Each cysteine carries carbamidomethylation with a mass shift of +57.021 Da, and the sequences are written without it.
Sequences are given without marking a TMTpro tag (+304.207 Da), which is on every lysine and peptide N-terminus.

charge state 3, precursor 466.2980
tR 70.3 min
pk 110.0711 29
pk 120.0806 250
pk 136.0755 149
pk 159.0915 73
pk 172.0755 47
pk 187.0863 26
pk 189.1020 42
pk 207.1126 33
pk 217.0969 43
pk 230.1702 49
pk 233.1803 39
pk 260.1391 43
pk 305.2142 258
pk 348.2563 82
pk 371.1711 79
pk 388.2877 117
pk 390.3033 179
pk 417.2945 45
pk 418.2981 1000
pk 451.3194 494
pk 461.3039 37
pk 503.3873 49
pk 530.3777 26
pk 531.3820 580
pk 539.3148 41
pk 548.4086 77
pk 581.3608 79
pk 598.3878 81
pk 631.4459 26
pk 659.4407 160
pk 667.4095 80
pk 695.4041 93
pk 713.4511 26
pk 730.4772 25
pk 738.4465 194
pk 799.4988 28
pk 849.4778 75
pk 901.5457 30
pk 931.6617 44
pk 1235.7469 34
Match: LLQAS[-18.0106]FK
How sure: fairly high, 90%
Mods: dehydration on S5
Bonds covered: 6 of 6
Measured neutral mass: 1395.872 Da
Order not shown by the fragments: none
What each peak is: F immonium at 120.0806, int. S[-18.0106]F-CO at 189.1020, int. S[-18.0106]F at 217.0969, whole tag at 305.2142, a(1) at 390.3033, b(1) at 418.2981, y(1) at 451.3194, a(2) at 503.3873, b(2) at 531.3820, y(2)-NH3 at 581.3608, y(2) at 598.3878, a(3) at 631.4459, b(3) at 659.4407, y(3) at 667.4095, b(4)-NH3 at 713.4511, b(4) at 730.4772, y(4) at 738.4465, b(5) at 799.4988, y(5)-NH3 at 849.4778

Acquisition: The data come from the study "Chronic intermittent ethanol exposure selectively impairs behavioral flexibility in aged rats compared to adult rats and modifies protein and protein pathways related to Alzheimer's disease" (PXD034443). The analysed material came from Rattus norvegicus. The sample: material: hippocampus; time: aged (70 weeks old at start); tmt mix: ethanol gavage and water gavage rats; fraction: 23. Proteolysis was carried out with trypsin. The spectra were recorded on Q Exactive HF.